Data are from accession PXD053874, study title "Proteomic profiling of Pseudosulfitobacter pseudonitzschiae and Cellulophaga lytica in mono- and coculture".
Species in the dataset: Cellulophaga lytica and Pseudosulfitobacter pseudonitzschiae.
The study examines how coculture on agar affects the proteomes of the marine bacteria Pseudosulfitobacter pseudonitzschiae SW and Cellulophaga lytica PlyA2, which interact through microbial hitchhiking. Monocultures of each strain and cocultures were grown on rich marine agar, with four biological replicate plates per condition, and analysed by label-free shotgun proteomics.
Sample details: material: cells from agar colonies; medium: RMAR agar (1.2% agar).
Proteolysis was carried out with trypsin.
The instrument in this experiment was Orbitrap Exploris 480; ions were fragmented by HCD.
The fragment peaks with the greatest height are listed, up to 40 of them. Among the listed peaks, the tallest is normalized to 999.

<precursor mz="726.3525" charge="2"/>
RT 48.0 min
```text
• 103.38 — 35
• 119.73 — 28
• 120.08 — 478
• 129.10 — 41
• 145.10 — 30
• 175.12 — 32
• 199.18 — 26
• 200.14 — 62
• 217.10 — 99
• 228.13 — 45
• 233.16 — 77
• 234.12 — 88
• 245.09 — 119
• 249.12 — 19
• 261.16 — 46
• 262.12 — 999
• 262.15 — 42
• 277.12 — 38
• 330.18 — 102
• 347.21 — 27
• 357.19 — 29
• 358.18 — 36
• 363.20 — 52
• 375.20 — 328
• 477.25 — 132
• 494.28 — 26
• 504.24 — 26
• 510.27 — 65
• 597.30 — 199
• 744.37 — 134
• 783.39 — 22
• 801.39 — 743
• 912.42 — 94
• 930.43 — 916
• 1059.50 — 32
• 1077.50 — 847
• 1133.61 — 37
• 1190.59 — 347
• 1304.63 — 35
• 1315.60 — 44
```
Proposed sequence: FNLFEGFSFTSR (high)
Mods: none
Monoisotopic mass: 1450.6881 Da
Mass error: +1.6 ppm
Explained intensity: 91%
From protein: TonB-dependent receptor plug (Celly_2352, F0RGW7)
Protein positions: 450-461
Species: Cellulophaga lytica
Peak annotations:
b2+ 262.12
y8+ 930.43
y9+ 1077.50
y7+ 801.39
immonium F 120.08
y10+ 1190.59
b3+ 375.20
y5+ 597.30
y6+ 744.37
b2-NH3+ 245.09
y8-H2O+ 912.42
a2+ 234.12
int LF-CO 233.16
y4+ 510.27
int NL-CO 200.14
y3+ 363.20
int LF 261.16
int NL 228.13
y2+ 262.15
int FE 277.12
b3-NH3+ 358.18
y11+ 1304.63
y1+ 175.12
y9-H2O+ 1059.50
b3-H2O+ 357.19
a3+ 347.21
int NLFE 504.24
y7-H2O+ 783.39
int FT 249.12